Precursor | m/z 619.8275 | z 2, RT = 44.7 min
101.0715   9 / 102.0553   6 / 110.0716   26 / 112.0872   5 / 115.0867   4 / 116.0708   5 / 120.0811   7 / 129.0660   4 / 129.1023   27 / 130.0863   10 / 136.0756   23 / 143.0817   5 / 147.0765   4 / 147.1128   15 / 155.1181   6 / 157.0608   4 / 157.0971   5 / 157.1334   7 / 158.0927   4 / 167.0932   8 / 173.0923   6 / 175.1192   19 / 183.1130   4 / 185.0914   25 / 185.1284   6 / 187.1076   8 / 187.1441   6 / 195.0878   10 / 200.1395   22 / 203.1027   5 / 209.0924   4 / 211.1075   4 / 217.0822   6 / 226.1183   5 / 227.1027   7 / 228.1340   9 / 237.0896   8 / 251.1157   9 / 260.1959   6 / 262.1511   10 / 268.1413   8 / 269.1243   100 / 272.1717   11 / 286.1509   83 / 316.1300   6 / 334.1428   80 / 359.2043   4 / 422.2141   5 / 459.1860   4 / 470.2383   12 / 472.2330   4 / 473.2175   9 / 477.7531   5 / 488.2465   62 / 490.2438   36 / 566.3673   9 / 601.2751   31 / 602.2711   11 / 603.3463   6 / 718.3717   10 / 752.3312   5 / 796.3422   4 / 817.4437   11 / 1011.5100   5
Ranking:
- NLGHVDTNQLK: confident
Elemental formula: C52H87N17O18 | Error: -0.8 ppm | Matched intensity: 19% | Residues the ladder does not order: N1-L2, T7-Q9
Peaks accounted for:
y1 147.1128
y2 260.1959
y5 603.3463
y6 718.3717
y7 817.4437
y8++ 477.7531
b2 228.1340
b4 422.2141
y1-H2O 129.1023
y1-NH3 130.0863
b2-NH3 211.1075
a2 200.1395
imm(Q) 101.0715
imm(H) 110.0716

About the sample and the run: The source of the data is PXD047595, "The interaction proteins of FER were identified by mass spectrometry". Sample from Arabidopsis thaliana. Conditions of this sample: genotype: FER-GFP transgenic; treatment: FER-GFP pull-down. Peptides were produced with trypsin as the protease. Measured on Q Exactive Plus (HCD).